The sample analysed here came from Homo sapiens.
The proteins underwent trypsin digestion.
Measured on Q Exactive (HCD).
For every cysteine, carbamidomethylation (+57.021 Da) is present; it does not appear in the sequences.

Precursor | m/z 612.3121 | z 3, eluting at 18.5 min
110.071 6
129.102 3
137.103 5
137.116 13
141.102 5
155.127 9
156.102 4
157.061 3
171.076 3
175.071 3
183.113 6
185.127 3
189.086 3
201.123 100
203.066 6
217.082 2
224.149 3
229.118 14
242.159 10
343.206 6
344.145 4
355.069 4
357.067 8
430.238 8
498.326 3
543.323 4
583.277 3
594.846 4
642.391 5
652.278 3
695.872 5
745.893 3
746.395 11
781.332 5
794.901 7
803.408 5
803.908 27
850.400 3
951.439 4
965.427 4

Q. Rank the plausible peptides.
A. {"DLDTSDR[Label:13C(6)15N(4)]K[Label:13C(6)15N(2)]EDVLSTSK[Label:13C(6)15N(2)]": "secure"}

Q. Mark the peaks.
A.
137.12	y1-H2O
155.13	y1
171.08	int TS-H2O
175.07	int SD-CO
189.09	int TS
201.12	a2
203.07	int SD
217.08	int DT
224.15	y2-H2O
229.12	b2
242.16	y2
343.21	y3
344.15	b3
430.24	y4
543.32	y5
594.85	y10++
642.39	y6
695.87	y12++
746.40	y13++
794.90	y14-H2O++
803.91	y14++

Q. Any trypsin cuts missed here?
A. No missed sites.

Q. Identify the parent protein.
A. RecQ-like DNA helicase BLM (BLM, P54132), residues 324 to 339.

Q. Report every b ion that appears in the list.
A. b2 and b3.